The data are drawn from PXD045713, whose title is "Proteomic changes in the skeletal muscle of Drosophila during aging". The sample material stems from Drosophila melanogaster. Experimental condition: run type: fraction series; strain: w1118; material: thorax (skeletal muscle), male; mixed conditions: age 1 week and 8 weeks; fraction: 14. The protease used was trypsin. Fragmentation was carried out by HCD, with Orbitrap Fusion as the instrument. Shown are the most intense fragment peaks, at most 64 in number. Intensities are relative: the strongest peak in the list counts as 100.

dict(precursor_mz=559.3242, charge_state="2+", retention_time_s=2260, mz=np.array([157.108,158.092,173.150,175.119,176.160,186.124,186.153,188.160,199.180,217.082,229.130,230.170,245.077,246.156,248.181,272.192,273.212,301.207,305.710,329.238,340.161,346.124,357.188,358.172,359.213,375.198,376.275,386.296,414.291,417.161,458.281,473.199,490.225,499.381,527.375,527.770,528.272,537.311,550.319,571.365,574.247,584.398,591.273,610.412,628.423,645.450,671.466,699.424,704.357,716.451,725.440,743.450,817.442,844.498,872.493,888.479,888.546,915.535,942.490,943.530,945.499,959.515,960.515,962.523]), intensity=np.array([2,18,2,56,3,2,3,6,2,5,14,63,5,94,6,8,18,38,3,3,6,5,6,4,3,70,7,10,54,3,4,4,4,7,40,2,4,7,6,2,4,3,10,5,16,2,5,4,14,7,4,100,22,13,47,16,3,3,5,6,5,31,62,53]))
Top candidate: (tmt)-ALITDEAR
Reliability: 99%
Modifications: a TMT 6/10/11-plex tag on the N-terminus; Formula: C45[13C]4H85N12[15N]O16; Calculated mass: 1116.6342 Da; Mass error: -0.3 ppm; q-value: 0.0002; Neutral mass: 1116.634 Da
Ions assigned: 157.108 (y1-H2O), 158.092 (y1-NH3), 175.119 (y1), 217.082 (TD internal), 229.130 (y2-NH3), 230.170 (intact tag), 245.077 (DE internal), 246.156 (y2), 273.212 (a1), 301.207 (b1), 346.124 (TDE internal), 357.188 (y3-H2O), 358.172 (y3-NH3), 375.198 (y3), 386.296 (a2), 414.291 (b2), 417.161 (TDEA internal), 473.199 (y4-NH3), 490.225 (y4), 499.381 (a3), 527.375 (b3), 550.319 (precursor-H2O 2+), 574.247 (y5-NH3), 591.273 (y5), 610.412 (b4-H2O), 628.423 (b4), 704.357 (y6), 725.440 (b5-H2O), 743.450 (b5), 817.442 (y7), 844.498 (a6), 872.493 (b6), 915.535 (a7), 943.530 (b7)